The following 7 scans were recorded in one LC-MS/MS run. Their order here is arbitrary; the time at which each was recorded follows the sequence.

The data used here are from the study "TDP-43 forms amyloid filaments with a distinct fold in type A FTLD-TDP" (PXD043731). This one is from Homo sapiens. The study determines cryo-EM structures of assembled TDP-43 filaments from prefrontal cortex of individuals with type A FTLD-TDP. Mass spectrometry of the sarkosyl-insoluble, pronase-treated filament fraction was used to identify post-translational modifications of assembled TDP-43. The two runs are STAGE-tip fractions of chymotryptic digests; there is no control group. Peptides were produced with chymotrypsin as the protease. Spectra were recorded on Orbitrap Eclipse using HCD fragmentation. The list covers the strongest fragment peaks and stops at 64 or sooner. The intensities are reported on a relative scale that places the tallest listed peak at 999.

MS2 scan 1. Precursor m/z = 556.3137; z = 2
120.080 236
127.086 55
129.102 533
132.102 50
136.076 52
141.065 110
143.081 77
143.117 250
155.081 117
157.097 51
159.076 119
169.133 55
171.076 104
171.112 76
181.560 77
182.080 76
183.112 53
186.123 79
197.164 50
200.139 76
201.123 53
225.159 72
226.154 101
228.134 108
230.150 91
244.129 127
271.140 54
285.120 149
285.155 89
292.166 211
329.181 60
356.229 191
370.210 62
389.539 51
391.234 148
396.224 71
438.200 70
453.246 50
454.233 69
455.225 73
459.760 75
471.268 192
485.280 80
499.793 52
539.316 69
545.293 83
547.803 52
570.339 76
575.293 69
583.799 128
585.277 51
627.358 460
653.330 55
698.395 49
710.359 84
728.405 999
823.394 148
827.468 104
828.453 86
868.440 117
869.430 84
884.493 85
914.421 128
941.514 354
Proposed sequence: GLGGVTGVARPQ, probability 0.99
Assignments:
m/z 129.102: internal-GV-CO
m/z 141.065: internal-TG-H2O
m/z 143.117: a2
m/z 157.097: internal-GV
m/z 159.076: internal-TG
m/z 171.112: b2
m/z 183.112: internal-VT-H2O
m/z 200.139: a3
m/z 201.123: internal-VT
m/z 228.134: b3
m/z 244.129: y2
m/z 285.155: b4
m/z 329.181: internal-TGVA
m/z 471.268: y4
m/z 547.803: parent-NH3 2+
m/z 570.339: y5
m/z 627.358: y6
m/z 728.405: y7
m/z 827.468: y8
m/z 884.493: y9
m/z 941.514: y10
Retention time: 36.3 min

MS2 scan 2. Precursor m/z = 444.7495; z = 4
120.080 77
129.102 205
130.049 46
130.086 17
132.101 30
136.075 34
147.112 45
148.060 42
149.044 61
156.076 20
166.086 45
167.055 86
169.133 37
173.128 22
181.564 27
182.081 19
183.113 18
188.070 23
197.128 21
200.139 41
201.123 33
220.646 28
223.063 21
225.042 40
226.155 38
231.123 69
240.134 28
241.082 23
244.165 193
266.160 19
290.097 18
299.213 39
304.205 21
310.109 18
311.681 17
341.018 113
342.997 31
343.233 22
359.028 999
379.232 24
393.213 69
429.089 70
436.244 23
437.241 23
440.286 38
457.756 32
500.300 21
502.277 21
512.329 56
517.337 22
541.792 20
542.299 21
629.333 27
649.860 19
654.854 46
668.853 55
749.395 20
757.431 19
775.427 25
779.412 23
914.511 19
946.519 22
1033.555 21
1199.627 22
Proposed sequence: NLRKISSDLDGHPVPK, probability 0.99
Assignments:
m/z 129.102: y1-H2O
m/z 130.086: y1-NH3
m/z 147.112: y1
m/z 200.139: a2
m/z 220.646: y4 2+
m/z 226.155: y2-H2O
m/z 244.165: y2
m/z 304.205: b5-H2O 2+
m/z 343.233: y3
m/z 440.286: y4
m/z 457.756: b8 2+
m/z 512.329: b4
m/z 668.853: b12 2+
m/z 749.395: y7
m/z 914.511: b8
m/z 1199.627: b11
Retention time: 33.5 min

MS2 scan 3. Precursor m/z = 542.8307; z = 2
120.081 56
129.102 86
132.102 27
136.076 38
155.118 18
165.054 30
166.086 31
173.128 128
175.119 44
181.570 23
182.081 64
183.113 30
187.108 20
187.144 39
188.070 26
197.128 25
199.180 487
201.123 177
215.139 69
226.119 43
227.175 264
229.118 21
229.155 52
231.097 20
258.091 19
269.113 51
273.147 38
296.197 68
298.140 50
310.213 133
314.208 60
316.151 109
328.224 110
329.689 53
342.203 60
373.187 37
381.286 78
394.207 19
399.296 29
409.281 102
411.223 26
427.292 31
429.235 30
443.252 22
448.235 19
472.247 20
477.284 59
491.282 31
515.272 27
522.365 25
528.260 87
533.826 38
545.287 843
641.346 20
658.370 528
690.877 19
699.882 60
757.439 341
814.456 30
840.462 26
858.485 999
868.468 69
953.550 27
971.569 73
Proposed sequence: LLTVLPC(+57.02)IR, probability 0.99
Assignments:
m/z 173.128: internal-TV-CO
m/z 175.119: y1
m/z 183.113: internal-TV-H2O
m/z 187.144: internal-LT-CO
m/z 197.128: internal-LT-H2O
m/z 199.180: a2
m/z 201.123: internal-TV
m/z 215.139: internal-LT
m/z 227.175: b2
m/z 258.091: internal-PC(+57.02)
m/z 273.147: y4 2+
m/z 296.197: internal-LTV-H2O
m/z 310.213: b3-H2O
m/z 314.208: internal-LTV
m/z 328.224: b3
m/z 329.689: y5 2+
m/z 399.296: a4
m/z 409.281: b4-H2O
m/z 427.292: b4
m/z 448.235: y3
m/z 477.284: y8-H2O 2+
m/z 522.365: b5-H2O
m/z 528.260: y4-NH3
m/z 533.826: parent-H2O 2+
m/z 545.287: y4
m/z 641.346: y5-NH3
m/z 658.370: y5
m/z 757.439: y6
m/z 858.485: y7
m/z 971.569: y8
Retention time: 88.4 min

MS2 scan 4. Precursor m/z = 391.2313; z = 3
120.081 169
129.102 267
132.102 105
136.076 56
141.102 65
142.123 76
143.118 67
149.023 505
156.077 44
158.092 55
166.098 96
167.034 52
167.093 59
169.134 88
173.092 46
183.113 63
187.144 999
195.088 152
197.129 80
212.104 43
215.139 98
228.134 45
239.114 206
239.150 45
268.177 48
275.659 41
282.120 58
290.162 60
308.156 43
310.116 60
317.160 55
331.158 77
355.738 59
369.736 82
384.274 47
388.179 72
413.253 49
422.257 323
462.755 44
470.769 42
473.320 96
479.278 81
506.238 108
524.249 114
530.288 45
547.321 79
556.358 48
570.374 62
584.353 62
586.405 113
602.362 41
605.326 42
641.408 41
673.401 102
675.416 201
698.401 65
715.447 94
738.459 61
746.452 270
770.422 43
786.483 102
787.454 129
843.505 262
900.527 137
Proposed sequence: TINPAKRITAS, probability 0.99
Assignments:
m/z 187.144: a2
m/z 197.129: b2-H2O
m/z 215.139: b2
m/z 413.253: y8-H2O 2+
m/z 422.257: y8 2+
m/z 470.769: y9-NH3 2+
m/z 479.278: y9 2+
m/z 547.321: y5
m/z 675.416: y6
m/z 746.452: y7
m/z 843.505: y8
Retention time: 23.7 min

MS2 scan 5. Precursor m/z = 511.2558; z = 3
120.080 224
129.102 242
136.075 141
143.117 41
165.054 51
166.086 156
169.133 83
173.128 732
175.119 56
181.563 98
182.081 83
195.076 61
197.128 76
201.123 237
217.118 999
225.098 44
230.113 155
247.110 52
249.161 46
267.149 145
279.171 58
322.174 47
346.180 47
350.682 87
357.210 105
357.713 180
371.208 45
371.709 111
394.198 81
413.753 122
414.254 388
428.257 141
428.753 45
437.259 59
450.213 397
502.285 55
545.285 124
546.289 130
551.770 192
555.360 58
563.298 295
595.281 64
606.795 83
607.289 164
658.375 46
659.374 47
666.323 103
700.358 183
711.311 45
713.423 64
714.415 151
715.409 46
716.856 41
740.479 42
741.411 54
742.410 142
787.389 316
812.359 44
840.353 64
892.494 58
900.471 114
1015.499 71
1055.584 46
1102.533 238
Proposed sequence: SLTQSDISHIGSMR, probability 0.99
Assignments:
m/z 173.128: a2
m/z 175.119: y1
m/z 201.123: b2
m/z 350.682: y6 2+
m/z 394.198: y7 2+
m/z 450.213: y4
m/z 545.285: y5-H2O
m/z 551.770: y10 2+
m/z 563.298: y5
m/z 606.795: y11-H2O 2+
m/z 607.289: y11-NH3 2+
m/z 666.323: y12 2+
m/z 700.358: y6
m/z 787.389: y7
m/z 900.471: y8
m/z 1015.499: y9
m/z 1102.533: y10
Retention time: 50.2 min

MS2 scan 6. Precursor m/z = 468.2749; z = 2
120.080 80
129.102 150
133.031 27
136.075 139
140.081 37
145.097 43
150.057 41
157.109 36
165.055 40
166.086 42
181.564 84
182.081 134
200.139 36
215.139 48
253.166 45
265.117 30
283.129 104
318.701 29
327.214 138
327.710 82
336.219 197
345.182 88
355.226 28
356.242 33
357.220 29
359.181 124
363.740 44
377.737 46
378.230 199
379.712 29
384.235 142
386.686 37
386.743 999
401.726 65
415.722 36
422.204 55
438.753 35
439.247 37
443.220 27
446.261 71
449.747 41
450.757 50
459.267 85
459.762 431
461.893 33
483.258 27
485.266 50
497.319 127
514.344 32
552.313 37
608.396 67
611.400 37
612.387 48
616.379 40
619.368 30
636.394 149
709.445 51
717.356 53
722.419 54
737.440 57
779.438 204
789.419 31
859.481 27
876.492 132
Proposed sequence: RGGLLRTY, probability 0.99
Assignments:
m/z 136.075: immonium Y
m/z 182.081: y1
m/z 265.117: y2-H2O
m/z 283.129: y2
m/z 318.701: b6-NH3 2+
m/z 327.214: b6 2+
m/z 356.242: a4
m/z 377.737: b7 2+
m/z 384.235: b4
m/z 422.204: y3-NH3
m/z 459.267: parent-H2O 2+
m/z 459.762: parent-NH3 2+
m/z 497.319: b5
m/z 552.313: y4
m/z 636.394: b6-NH3
m/z 722.419: y6
m/z 737.440: b7-NH3
m/z 779.438: y7
Retention time: 29.8 min

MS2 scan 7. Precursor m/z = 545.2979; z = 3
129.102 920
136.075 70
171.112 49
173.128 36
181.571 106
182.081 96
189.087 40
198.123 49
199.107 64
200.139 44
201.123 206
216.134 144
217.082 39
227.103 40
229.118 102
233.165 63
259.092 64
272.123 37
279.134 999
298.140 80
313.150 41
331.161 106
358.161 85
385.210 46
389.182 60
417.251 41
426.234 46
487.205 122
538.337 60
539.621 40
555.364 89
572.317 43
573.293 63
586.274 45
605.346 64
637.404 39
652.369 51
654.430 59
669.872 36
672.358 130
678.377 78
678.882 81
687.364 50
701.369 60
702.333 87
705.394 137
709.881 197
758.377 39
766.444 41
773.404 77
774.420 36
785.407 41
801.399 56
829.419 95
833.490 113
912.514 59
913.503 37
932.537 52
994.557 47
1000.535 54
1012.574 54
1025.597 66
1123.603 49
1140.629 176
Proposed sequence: SKDLEEVKAKVQPY, probability 0.99
Assignments:
m/z 136.075: immonium Y
m/z 182.081: y1
m/z 198.123: b2-H2O
m/z 199.107: b2-NH3
m/z 200.139: internal-KA
m/z 201.123: internal-DL-CO
m/z 216.134: b2
m/z 229.118: internal-DL
m/z 259.092: internal-EE
m/z 279.134: y2
m/z 313.150: b3-H2O
m/z 331.161: b3
m/z 358.161: internal-DLE
m/z 389.182: y3-H2O
m/z 417.251: y7 2+
m/z 426.234: b4-H2O
m/z 487.205: internal-DLEE
m/z 539.621: parent-NH3 3+
m/z 573.293: b5
m/z 605.346: b11-H2O 2+
m/z 652.369: y11 2+
m/z 669.872: b12-NH3 2+
m/z 678.377: b12 2+
m/z 678.882: b12 2+ isotope
m/z 701.369: y12-NH3 2+
m/z 702.333: b6
m/z 705.394: y6
m/z 709.881: y12 2+
m/z 773.404: a7
m/z 801.399: b7
m/z 833.490: y7
m/z 1000.535: b9
Retention time: 36.2 min